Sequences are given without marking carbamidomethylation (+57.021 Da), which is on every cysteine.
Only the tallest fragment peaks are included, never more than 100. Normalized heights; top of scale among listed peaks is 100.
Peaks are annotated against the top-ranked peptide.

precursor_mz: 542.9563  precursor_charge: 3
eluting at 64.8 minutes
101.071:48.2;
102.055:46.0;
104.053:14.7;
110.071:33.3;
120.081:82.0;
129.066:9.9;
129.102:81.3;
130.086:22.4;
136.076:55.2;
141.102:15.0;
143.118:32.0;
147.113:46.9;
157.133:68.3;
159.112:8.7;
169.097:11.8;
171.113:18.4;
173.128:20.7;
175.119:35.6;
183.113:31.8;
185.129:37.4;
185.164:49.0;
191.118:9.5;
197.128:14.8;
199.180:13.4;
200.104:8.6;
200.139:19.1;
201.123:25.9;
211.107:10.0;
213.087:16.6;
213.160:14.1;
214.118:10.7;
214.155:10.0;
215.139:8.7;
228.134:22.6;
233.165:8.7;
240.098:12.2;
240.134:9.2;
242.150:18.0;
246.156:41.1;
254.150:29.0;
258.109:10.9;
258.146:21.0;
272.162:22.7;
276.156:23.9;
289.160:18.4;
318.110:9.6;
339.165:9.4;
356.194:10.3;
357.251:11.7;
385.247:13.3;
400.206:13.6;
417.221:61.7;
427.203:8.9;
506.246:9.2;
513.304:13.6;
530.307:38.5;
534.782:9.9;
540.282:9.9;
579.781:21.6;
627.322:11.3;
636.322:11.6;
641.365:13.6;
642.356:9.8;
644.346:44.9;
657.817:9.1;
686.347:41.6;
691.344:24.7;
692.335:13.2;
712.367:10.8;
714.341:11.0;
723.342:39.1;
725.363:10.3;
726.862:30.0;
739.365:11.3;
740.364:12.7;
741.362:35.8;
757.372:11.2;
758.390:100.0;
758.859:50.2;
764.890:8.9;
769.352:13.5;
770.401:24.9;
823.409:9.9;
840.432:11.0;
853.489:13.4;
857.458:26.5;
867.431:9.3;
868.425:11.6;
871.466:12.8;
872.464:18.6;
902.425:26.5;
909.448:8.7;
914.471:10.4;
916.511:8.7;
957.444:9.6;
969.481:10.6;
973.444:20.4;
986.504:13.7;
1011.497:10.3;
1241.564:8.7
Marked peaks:
175.12,y1 +R
289.16,y2 +N
417.22,y3 +Q
530.31,y4 +L
644.35,y5 +N
758.39,y6 +N
857.46,y7 +V
986.50,y8 +E
201.12,b2 +IS
272.16,b3 +A
385.25,b4 +L
513.30,b5 +Q
641.37,b6 +Q
770.40,b7 +E
627.32,y5-NH3
741.36,y6-NH3
840.43,y7-NH3
969.48,y8-NH3
183.11,b2-H2O
254.15,b3-H2O
173.13,a2
357.25,a4
356.19,NLQ internal
101.07,imm Q
102.06,imm E
Top hit: ISALQQEVNNLQNR
Certainty: confident, 99%
Formula: C67H115N23O24
Theoretical neutral mass: 1625.8485 Da
Precursor error: -0.9 ppm
Explained intensity: 33%
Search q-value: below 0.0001
Neutral mass: 1625.847 Da

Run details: Digestion of the proteins employed trypsin. Acquired on Orbitrap Exploris 480 with HCD.